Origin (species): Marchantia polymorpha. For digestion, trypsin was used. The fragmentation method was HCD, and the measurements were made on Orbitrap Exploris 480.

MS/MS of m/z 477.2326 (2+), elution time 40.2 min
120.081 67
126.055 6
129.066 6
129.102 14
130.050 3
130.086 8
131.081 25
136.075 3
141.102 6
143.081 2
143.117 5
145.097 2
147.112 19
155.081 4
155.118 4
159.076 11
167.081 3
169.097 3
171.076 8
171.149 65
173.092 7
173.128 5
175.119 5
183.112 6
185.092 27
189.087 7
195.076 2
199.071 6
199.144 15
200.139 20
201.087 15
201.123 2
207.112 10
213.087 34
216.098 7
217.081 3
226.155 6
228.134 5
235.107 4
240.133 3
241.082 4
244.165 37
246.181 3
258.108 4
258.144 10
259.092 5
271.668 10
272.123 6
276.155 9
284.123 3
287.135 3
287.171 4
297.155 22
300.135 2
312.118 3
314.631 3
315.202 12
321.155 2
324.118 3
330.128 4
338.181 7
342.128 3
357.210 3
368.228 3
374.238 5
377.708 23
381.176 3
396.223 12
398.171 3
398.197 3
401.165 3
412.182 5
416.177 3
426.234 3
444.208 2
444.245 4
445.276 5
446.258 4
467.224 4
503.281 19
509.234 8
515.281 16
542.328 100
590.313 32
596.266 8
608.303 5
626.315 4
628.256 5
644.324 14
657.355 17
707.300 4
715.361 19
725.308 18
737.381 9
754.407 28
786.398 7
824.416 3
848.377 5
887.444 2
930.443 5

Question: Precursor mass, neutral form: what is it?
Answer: (m/z − 1.00728) × 2 = 952.451 Da.

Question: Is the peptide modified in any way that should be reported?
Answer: No, nothing to report.

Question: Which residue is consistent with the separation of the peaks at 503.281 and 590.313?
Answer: Here the gap is 87.032, a match for serine (S) with its residue mass of 87.032.

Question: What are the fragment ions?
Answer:
147.112,y1 +K
276.155,y2 +E
446.258,y4 +GI
503.281,y5 +G
590.313,y6 +S
737.381,y7 +F
824.416,y8 +S
217.081,b2 +ES
129.102,y1-H2O
130.086,y1-NH3
258.144,y2-H2O
199.071,b2-H2O
189.087,a2
120.081,Imm-F

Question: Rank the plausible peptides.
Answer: {"ESFSGGIEK": "secure"}
Another precursor seems to contribute: SAGAEETAAEAEAPK, charge 3, m/z 477.89; its peaks: b2 159.076, b3 216.098, y2 244.165, b4 287.135, y3 315.202, b5 416.177, y4 444.245, y5 515.281, y6 644.324, y7 715.361, y8 786.398, y9 887.444